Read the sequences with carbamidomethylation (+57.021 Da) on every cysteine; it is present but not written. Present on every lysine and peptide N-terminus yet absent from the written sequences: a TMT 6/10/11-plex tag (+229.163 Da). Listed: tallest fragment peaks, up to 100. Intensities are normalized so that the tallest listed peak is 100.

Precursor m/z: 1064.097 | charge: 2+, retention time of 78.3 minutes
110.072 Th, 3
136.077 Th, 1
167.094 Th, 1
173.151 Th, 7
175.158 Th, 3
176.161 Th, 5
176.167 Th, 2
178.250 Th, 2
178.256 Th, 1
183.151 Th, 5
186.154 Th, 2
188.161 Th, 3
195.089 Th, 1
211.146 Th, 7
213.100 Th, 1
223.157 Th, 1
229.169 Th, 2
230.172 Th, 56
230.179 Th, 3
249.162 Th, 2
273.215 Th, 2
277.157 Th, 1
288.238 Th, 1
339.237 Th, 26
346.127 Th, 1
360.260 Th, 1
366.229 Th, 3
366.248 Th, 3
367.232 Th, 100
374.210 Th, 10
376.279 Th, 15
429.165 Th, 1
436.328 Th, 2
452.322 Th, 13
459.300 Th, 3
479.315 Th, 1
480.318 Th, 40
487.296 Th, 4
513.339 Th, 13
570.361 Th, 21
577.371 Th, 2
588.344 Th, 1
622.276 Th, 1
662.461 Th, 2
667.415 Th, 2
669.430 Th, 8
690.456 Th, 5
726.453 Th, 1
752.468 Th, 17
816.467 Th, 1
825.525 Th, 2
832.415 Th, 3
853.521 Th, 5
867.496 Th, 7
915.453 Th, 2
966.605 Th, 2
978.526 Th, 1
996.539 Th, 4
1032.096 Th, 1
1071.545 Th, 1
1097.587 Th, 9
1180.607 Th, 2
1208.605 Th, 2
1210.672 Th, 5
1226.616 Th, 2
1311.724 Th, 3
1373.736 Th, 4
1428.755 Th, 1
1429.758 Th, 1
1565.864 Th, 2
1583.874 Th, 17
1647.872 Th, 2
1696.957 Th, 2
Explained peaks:
376.279: y1 +K
513.339: y2 +H
570.361: y3 +G
669.430: y4 +V
816.467: y5 +M[Oxidation]
1647.872: y12
367.232: b1 +H
480.318: b2 +I
577.371: b3 +P
690.456: b4 +I
853.521: b5 +Y
966.605: b6 +I
1311.724: b9 +TED
752.468: y5-CH4SO
867.496: y6-CH4SO
996.539: y7-CH4SO
1097.587: y8-CH4SO
1210.672: y9-CH4SO
1373.736: y10-CH4SO
1583.874: y12-CH4SO
1696.957: y13-CH4SO
339.237: a1
452.322: a2
662.461: a4
825.525: a5
1032.096: prec-CH4SO 2+
167.094: internal-GH-CO
183.151: internal-IP-CO
195.089: internal-GH
211.146: internal-IP
249.162: internal-IY-CO
277.157: internal-IY
346.127: internal-TED
374.210: internal-PIY
487.296: internal-IPIY
588.344: internal-PIYIT
110.072: immonium H
136.077: immonium Y
230.172: intact tag
Possible identities:
* HIPIYITEDM[Oxidation]VGHK: very strong, 99%
Mods: oxidation on M10 | Calculated monoisotopic mass: 2126.1600 Da | Backbone bonds with an ion: 11 of 13 | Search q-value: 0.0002 | Protein's organism: Desulfitobacterium hafniense | Precursor neutral mass: 2126.179 Da | Order taken from the database: T7-D9

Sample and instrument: Sample from Desulfitobacterium hafniense DCB-2. The sample: strain: DCB-2; material: cells; extract: OFF-Gel peptide fraction; fraction: 07. Enzyme used for proteolysis: trypsin. Mass spectrometer Orbitrap Fusion Lumos, fragmentation HCD.